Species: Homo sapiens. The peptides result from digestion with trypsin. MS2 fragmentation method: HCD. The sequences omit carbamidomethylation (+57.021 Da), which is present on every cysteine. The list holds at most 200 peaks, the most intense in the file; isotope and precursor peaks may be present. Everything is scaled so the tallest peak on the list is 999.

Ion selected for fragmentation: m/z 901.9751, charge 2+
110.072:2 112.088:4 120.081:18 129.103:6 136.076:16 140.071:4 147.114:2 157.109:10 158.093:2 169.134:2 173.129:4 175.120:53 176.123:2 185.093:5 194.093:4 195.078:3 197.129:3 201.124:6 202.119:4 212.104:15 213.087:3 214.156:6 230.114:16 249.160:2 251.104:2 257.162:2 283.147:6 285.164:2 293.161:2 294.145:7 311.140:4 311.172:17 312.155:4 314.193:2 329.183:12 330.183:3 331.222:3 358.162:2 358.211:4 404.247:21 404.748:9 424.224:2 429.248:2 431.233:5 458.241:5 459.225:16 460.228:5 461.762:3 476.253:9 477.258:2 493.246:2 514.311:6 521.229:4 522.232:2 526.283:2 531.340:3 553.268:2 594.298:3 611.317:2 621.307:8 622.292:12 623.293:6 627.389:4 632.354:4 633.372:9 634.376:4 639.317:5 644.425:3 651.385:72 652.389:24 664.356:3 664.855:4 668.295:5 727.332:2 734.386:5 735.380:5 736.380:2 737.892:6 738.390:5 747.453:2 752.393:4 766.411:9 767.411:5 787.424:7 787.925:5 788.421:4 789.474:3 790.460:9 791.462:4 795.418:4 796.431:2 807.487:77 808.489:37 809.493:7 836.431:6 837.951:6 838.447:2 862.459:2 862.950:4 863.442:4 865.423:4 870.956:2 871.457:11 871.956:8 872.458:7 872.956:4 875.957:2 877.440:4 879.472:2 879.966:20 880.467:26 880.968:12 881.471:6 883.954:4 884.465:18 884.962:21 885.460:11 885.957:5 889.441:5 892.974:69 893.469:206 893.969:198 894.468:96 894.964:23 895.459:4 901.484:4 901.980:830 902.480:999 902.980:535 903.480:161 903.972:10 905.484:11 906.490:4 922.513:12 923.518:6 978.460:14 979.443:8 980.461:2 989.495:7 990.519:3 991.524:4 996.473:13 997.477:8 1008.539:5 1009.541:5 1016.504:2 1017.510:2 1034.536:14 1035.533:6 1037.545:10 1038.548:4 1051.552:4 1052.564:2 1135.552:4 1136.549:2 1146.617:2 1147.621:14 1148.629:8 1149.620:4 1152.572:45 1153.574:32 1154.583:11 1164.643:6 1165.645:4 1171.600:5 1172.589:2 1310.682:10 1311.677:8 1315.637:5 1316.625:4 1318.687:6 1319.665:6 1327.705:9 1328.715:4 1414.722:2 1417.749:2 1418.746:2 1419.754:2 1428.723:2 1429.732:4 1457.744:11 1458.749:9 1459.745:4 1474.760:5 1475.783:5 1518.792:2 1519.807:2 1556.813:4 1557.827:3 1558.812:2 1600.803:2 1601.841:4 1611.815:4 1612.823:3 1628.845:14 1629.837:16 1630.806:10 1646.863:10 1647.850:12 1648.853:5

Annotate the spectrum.
112.088	immonium R-NH3
120.081	immonium F
136.076	immonium Y
157.109	y1-H2O
158.093	y1-NH3
173.129	TV-CO internal
175.120	y1
176.123	y1 iso1
201.124	TV internal
202.119	a2
212.104	b2-H2O
213.087	b2-NH3
230.114	b2
283.147	FY-CO internal
311.140	FY internal
311.172	b3-H2O
312.155	b3-NH3
314.193	y2-NH3
329.183	b3
330.183	b3 iso1
331.222	y2
358.162	LED internal
424.224	FYL internal
458.241	b4-H2O
459.225	b4-NH3
460.228	b4-NH3 iso1
461.762	y7²⁺
476.253	b4
477.258	b4 iso1
514.311	y4-NH3
521.229	YLED internal
522.232	YLED internal iso1
526.283	y8²⁺
531.340	y4
553.268	FYLE internal
611.317	a5
621.307	b5-H2O
622.292	b5-NH3
623.293	b5-NH3 iso1
639.317	b5
644.425	y5
664.356	y10²⁺
664.855	y10²⁺ iso1
734.386	b6-H2O
735.380	b6-NH3
736.380	b6-NH3 iso1
737.892	y11²⁺
738.390	y11²⁺ iso1
752.393	b6
787.424	y12²⁺
787.925	y12²⁺ iso1
788.421	y12²⁺ iso2
789.474	y6-H2O
790.460	y6-NH3
791.462	y6-NH3 iso1
807.487	y6
808.489	y6 iso1
809.493	y6 iso2
837.951	y13²⁺
838.447	y13²⁺ iso1
892.974	precursor-H2O²⁺
893.469	precursor-NH3²⁺
893.969	precursor-NH3²⁺ iso1
894.468	precursor-NH3²⁺ iso2
894.964	precursor-NH3²⁺ iso3
901.980	precursor²⁺
902.480	precursor²⁺ iso1
902.980	precursor²⁺ iso2
903.480	precursor²⁺ iso3
905.484	y7-NH3
906.490	y7-NH3 iso1
922.513	y7
923.518	y7 iso1
978.460	b8-H2O
979.443	b8-NH3
996.473	b8
997.477	b8 iso1
1034.536	y8-NH3
1035.533	y8-NH3 iso1
1051.552	y8
1052.564	y8 iso1
1147.621	y9-NH3
1148.629	y9-NH3 iso1
1164.643	y9
1165.645	y9 iso1
1310.682	y10-NH3
1311.677	y10-NH3 iso1
1327.705	y10
1328.715	y10 iso1
1457.744	y11-NH3
1458.749	y11-NH3 iso1
1459.745	y11-NH3 iso2
1474.760	y11
1556.813	y12-NH3
1557.827	y12-NH3 iso1
1611.815	b13-NH3
1612.823	b13-NH3 iso1
1628.845	b13
1629.837	b13 iso1

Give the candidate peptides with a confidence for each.
QTVFYLEDYLTVRR, probability 0.99